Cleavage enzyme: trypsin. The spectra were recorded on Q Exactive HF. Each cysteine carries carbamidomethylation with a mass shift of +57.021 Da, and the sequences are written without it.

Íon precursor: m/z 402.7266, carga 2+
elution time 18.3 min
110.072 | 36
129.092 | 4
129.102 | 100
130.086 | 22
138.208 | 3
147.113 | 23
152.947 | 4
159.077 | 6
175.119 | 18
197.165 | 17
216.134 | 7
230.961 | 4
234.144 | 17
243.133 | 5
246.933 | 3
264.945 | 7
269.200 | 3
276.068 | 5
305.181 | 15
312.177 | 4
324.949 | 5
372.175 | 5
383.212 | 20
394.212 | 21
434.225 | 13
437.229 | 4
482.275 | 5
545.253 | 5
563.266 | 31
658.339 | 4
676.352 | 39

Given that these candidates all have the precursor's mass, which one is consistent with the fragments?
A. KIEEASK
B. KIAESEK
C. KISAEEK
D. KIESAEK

Choice A (KIEEASK). The b and y ion matches total 7 for A, 4 for B, 4 for C and 5 for D.

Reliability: 99%
Fragment assignments:
y1-H2O 129.102
y1-NH3 130.086
y1 147.113
internal AS 159.077
y2-H2O 216.134
y2 234.144
internal IE 243.133
y3 305.181
internal IEE 372.175
parent-NH3++ 394.212
y4 434.225
y5-H2O 545.253
y5 563.266
b6 658.339
y6 676.352